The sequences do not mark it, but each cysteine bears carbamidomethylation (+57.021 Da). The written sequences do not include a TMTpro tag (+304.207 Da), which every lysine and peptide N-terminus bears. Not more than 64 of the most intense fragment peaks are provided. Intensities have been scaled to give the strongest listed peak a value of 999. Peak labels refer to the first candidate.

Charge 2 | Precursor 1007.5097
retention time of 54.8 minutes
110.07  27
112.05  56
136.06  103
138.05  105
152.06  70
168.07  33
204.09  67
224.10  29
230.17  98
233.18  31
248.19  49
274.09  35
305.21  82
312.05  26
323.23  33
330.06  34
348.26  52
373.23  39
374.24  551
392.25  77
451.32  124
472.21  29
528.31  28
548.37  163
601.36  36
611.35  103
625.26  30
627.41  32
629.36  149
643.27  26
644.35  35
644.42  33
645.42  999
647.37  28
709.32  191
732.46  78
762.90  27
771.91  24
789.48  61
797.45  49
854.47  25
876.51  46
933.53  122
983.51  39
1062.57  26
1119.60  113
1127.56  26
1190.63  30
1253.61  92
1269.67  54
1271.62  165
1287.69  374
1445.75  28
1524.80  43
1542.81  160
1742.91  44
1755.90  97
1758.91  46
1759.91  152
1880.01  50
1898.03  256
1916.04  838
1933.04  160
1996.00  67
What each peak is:
* 451.32 = y1 +K
* 548.37 = y2 +P
* 645.42 = y3 +P
* 732.46 = y4 +S
* 789.48 = y5 +G
* 876.51 = y6 +S
* 933.53 = y7 +G
* 1062.57 = y8 +E
* 1119.60 = y9 +G
* 1190.63 = y10 +A
* 1287.69 = y11 +P
* 644.35 = y11++
* 1445.75 = y13 +GT
* 1542.81 = y14 +P
* 771.91 = y14++
* 472.21 = b1 +S[+79.9663]
* 627.41 = y3-H2O
* 1269.67 = y11-H2O
* 1524.80 = y14-H2O
* 762.90 = y14-H2O++
* 528.31 = b3-H3PO4
* 629.36 = b4-H3PO4
* 709.32 = b4-H2O
* 797.45 = b6-H3PO4
* 854.47 = b7-H3PO4
* 983.51 = b8-H3PO4
* 1127.56 = b10-H3PO4
* 1271.62 = b12-H3PO4
* 305.21 = intact tag
Rank 1: S[+79.9663]PGTPAGEGSGSPPK (confidence 99%)
Formula: C71[13C]14H139N18[15N]4O31P | Calculated mass: 2013.0065 Da | Precursor mass error: -0.8 ppm | Explained intensity: 48% | Backbone bonds with an ion: 13 of 14 | Source protein: Alpha-adducin (Add1, Q63028) | Neutral mass: 2013.005 Da

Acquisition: The biological material was derived from Rattus norvegicus. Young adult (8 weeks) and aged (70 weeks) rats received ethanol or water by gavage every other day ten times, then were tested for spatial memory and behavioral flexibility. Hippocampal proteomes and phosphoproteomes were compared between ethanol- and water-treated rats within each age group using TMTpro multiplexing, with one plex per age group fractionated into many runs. Sample details: material: hippocampus; time: aged (70 weeks old at start); extract: phosphopeptide enrichment; tmt mix: ethanol gavage and water gavage rats; fraction: 4. The digest was prepared with trypsin. MS/MS acquired on Q Exactive HF.